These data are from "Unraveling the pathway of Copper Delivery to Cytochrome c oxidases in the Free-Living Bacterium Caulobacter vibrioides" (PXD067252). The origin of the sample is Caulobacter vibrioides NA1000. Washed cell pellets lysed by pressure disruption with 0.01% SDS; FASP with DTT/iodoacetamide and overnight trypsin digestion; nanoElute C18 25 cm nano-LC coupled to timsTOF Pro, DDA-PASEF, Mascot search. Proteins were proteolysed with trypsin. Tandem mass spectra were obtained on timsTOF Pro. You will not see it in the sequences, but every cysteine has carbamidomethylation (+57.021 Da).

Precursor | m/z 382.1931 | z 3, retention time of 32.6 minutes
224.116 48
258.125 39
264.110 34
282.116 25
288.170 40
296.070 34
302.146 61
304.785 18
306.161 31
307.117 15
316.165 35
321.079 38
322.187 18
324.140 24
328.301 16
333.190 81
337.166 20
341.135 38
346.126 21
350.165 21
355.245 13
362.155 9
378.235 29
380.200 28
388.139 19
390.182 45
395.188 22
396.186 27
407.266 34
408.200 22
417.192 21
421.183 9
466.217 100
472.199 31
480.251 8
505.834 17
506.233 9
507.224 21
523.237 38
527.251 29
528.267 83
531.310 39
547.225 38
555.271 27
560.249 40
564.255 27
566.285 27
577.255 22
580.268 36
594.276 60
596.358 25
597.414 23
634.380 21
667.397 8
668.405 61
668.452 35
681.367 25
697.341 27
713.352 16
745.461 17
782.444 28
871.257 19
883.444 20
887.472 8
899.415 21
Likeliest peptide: AWHAGAAFWK
Certainty: 0.99
Not ruled out: none found
Monoisotopic mass: 1143.5614 Da; Error: -3.4 ppm; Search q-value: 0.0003; Protein match: N-acetylmuramoyl-L-alanine amidase (CCNA_02650, A0A0H3CAA9); Taxon: Caulobacter vibrioides
Explained peaks:
258.125  b2
316.165  y2-NH3
333.190  y2
466.217  b4
480.251  y3
523.237  b5
566.285  a6
594.276  b6